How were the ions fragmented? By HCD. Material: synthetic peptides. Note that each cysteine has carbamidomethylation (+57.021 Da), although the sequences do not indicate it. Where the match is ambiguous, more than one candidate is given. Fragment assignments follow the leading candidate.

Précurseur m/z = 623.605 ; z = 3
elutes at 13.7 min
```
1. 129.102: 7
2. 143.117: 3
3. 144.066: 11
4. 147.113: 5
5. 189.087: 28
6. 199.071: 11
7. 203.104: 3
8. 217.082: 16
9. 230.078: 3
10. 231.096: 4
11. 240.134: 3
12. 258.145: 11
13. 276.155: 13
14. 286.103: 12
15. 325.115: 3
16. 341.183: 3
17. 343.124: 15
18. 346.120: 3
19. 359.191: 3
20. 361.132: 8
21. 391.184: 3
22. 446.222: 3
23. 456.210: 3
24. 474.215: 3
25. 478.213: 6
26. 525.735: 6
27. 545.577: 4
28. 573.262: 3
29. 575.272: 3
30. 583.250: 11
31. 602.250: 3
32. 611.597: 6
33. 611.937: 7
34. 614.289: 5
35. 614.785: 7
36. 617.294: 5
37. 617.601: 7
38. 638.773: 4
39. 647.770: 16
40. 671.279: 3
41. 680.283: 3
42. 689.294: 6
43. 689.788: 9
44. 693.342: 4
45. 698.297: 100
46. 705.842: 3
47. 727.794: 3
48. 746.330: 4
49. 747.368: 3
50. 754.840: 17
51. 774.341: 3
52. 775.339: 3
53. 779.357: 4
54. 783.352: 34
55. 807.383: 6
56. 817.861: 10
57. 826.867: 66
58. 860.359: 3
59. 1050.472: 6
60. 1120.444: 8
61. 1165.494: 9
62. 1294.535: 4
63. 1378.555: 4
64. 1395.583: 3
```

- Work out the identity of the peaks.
  y1 (147.113), y2 (276.155), y3 (391.184), y4 (478.213), y6 (693.342), y7 (807.383), y9 (1050.472), y9++ (525.735), y10 (1165.494), y10++ (583.250), y11 (1294.535), y11++ (647.770), y12 (1395.583), y12++ (698.297), y13++ (754.840), y14++ (783.352), y15++ (826.867), b2 (217.082), b4 (361.132), b5 (474.215), b6 (575.272), y1-H2O (129.102), y2-H2O (258.145), y4-NH3++ (231.096), y11-H2O++ (638.773), y12-NH3 (1378.555), y12-H2O++ (689.294), y12-NH3++ (689.788), y13-NH3++ (746.330), y14-H2O++ (774.341), y15-H2O++ (817.861), b2-H2O (199.071), b3-H2O (286.103), b4-H2O (343.124), b5-H2O (456.210), a2 (189.087), a5 (446.222), precursor-H2O+++ (617.601), internal DN (230.078), internal TSGI (359.191)

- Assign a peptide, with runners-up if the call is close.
  DTSGITEDNENSKSDEK - very strong

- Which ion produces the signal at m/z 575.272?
  m/z 575.272 = b6; the first 6 residues (DTSGIT), charge 1+.

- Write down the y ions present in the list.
  y1, y2, y3, y4, y6, y7, y9, y10, y11, y12, y13, y14 and y15.

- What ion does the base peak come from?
  That's y12++ at m/z 698.297, in other words the last 12 residues (TEDNENSKSDEK), charge 2+.

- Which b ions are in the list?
  b2, b4, b5 and b6.